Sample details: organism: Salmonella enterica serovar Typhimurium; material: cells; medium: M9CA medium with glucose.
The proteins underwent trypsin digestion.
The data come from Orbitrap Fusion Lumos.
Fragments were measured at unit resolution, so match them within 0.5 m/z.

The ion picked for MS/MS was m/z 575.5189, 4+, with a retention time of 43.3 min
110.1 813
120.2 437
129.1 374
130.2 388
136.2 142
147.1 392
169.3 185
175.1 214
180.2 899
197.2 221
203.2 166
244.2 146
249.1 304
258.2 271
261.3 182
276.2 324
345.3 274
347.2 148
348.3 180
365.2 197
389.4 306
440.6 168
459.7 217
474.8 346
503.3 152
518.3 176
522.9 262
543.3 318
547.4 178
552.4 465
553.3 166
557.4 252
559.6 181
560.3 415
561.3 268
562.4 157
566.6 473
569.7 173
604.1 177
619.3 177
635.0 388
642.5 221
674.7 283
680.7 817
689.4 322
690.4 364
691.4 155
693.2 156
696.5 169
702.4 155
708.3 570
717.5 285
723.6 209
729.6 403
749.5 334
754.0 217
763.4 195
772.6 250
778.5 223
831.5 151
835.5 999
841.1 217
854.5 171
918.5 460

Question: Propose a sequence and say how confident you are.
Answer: IM[Oxidation]NDEHFQHGGTNIHYLEK 99%

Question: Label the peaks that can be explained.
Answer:
| m/z | ion |
|---|---|
| 110.1 | imm. H |
| 120.2 | imm. F |
| 129.1 | y1-H2O |
| 136.2 | imm. Y |
| 147.1 | y1 |
| 258.2 | y2-H2O |
| 261.3 | b2 |
| 276.2 | y2 |
| 345.3 | y5++ |
| 347.2 | a3 |
| 389.4 | y3 |
| 552.4 | y4 |
| 553.3 | y4 M+1 |
| 566.6 | y10++ |
| 619.3 | b5 |
| 635.0 | y11++ |
| 680.7 | y17+++ |
| 689.4 | y5 |
| 729.6 | y18+++ |
| 749.5 | b13++ |
| 772.6 | y13++ |
| 841.1 | y14++ |

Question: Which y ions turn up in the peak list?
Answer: y1, y2, y3, y4, y5, y10, y11, y13, y14, y17 and y18.